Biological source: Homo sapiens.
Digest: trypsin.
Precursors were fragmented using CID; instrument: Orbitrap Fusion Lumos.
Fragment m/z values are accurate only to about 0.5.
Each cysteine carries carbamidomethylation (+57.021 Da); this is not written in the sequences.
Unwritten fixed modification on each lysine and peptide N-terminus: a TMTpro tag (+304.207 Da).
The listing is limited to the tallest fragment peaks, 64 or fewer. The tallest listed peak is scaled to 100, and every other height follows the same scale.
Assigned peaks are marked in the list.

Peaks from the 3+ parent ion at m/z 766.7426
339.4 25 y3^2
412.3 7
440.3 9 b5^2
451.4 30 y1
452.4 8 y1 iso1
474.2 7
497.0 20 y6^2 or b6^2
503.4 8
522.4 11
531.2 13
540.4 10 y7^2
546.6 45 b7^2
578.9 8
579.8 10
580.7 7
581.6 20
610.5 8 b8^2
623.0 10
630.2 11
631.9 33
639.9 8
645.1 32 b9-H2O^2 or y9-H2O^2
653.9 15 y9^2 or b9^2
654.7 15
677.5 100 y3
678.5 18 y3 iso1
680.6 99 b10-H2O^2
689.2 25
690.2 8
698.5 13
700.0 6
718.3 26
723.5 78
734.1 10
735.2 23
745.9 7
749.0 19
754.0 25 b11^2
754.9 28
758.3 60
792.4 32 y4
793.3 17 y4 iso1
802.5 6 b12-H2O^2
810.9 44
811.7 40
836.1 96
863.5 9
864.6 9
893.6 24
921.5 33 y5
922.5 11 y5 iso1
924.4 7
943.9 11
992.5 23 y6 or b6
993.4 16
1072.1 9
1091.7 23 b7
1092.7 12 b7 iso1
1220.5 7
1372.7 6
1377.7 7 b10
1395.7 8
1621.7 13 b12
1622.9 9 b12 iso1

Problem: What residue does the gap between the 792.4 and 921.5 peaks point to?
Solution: The residue matching the gap of 129.1 is glutamate (E), residue mass 129.0.

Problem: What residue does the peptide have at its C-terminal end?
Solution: K (lysine).

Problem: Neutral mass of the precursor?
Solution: It is 2297.206 Da, since (m/z − 1.00728) × 3 gives that value.

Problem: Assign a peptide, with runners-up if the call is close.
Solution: EM(+15.99)GQLIVQSAEDPEK
Confidence in the match: confident

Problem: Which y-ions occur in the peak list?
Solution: y1, y3, y4, y5 and y7.

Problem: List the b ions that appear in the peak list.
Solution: b5, b7, b8, b10, b11 and b12.